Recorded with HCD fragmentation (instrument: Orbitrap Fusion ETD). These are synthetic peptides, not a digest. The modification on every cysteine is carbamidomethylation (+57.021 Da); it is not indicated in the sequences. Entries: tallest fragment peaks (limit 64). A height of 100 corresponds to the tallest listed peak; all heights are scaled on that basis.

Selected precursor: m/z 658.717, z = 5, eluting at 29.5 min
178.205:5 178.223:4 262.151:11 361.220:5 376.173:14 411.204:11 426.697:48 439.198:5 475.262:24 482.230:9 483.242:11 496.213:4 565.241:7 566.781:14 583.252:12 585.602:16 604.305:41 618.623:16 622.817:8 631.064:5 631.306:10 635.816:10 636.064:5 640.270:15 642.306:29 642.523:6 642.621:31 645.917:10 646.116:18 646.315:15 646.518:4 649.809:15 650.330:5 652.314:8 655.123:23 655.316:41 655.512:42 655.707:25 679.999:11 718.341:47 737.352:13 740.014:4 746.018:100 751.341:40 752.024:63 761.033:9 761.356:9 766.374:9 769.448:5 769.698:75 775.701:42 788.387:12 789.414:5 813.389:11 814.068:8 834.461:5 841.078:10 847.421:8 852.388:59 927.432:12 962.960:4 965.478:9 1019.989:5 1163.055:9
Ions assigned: {"y2": 262.151, "y3": 361.220, "y4": 475.262, "y5": 604.305, "y6": 751.341, "y6 2+": 376.173, "y7": 852.388, "y7 2+": 426.697, "y8": 965.478, "y8 2+": 483.242, "b11 2+": 566.781, "b16 2+": 813.389, "b17 3+": 585.602, "b18 2+": 927.432, "b18 3+": 618.623, "b19 2+": 962.960, "b19 3+": 642.306, "b20 3+": 679.999, "b21 3+": 718.341, "b22 3+": 752.024, "b23 2+": 1163.055, "b23 3+": 775.701, "y7-CH4SO": 788.387, "b13-H2O 2+": 649.809, "precursor-CH4SO 5+": 645.917, "precursor-H2O 5+": 655.123, "precursor-NH3 5+": 655.316, "precursor-CH4SO 5+ isotope": 646.116, "precursor-CH4SO 5+ 2nd isotope": 646.315, "precursor-CH4SO 5+ 3rd isotope": 646.518, "precursor-NH3 5+ isotope": 655.512, "precursor-NH3 5+ 2nd isotope": 655.707}
Peptide call: SVNTHGAQSLHPSDGHEVALDTAITM(ox)ENVSR
Confidence: almost certain
Close rivals: none close
Modifications: oxidation on M26
Theoretical neutral mass: 3288.5429 Da
Intensity explained: 64%
Cleavages seen: 15 of 30
Stretches of unproven order: S1-H11, P12-H16, S30-R31